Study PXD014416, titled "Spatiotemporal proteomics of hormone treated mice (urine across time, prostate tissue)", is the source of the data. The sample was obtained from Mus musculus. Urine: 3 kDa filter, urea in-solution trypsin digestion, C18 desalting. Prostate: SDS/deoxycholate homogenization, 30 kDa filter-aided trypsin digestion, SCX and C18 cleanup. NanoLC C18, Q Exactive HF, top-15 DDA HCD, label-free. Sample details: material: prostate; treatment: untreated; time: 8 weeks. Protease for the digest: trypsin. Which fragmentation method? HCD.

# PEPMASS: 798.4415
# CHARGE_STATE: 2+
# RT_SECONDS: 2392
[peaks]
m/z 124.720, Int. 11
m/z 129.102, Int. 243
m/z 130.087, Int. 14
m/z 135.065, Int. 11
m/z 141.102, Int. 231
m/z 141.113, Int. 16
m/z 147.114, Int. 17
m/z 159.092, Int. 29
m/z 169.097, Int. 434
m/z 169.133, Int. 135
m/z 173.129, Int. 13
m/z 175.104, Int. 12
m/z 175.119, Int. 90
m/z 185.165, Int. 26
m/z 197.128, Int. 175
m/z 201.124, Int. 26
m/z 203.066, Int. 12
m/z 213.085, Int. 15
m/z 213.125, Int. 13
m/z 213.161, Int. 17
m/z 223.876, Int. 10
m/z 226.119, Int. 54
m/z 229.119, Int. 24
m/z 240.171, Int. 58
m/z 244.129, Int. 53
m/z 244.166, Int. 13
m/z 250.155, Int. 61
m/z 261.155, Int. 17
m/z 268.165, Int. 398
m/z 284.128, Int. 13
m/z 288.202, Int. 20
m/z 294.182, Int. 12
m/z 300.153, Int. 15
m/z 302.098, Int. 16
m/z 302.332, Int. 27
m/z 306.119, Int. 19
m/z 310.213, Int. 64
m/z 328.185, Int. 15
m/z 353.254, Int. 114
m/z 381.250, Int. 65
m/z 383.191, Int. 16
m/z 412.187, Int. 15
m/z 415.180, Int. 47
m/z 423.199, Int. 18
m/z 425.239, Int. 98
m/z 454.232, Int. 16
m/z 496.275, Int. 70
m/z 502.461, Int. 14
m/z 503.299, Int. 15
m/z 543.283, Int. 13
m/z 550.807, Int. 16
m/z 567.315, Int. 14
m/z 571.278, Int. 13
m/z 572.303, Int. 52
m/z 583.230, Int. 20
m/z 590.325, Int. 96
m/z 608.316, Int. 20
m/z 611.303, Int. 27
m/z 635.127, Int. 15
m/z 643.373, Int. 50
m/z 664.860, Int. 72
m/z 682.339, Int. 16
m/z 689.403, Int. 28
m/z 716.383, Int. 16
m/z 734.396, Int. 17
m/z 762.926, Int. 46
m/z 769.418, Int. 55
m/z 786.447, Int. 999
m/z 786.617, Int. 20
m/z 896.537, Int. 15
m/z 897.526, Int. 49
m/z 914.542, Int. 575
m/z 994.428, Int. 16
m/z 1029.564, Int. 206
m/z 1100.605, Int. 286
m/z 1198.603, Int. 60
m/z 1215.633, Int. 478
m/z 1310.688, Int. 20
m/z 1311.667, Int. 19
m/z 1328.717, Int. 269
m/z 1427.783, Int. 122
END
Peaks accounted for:
175.119 → y1
288.202 → y2
590.325 → y5
786.447 → y7
914.542 → y8
1029.564 → y9
1100.605 → y10
550.807 → y10 2+
1215.633 → y11
608.316 → y11 2+
1328.717 → y12
664.860 → y12 2+
1427.783 → y13
762.926 → y14 2+
169.097 → b2
268.165 → b3
381.250 → b4
496.275 → b5
567.315 → b6
682.339 → b7
769.418 → y7-NH3
896.537 → y8-H2O
1198.603 → y11-NH3
250.155 → b3-H2O
141.102 → a2
240.171 → a3
353.254 → a4
169.133 → internal PV-CO
185.165 → internal VI-CO
197.128 → internal PV
201.124 → internal ID-CO
213.161 → internal VI
229.119 → internal ID
244.129 → internal DK
300.153 → internal IDA
302.098 → internal DAD
310.213 → internal PVI
328.185 → internal VID
415.180 → internal IDAD
425.239 → internal PVID
611.303 → internal PVIDAD
ID: APVIDADKPVSSQLR
How sure: near certain
Molecular formula: C69H118N20O23; Theoretical neutral mass: 1594.8679 Da; Protein's organism: Mus musculus; Order not shown by the fragments: P9-V10, S11-Q13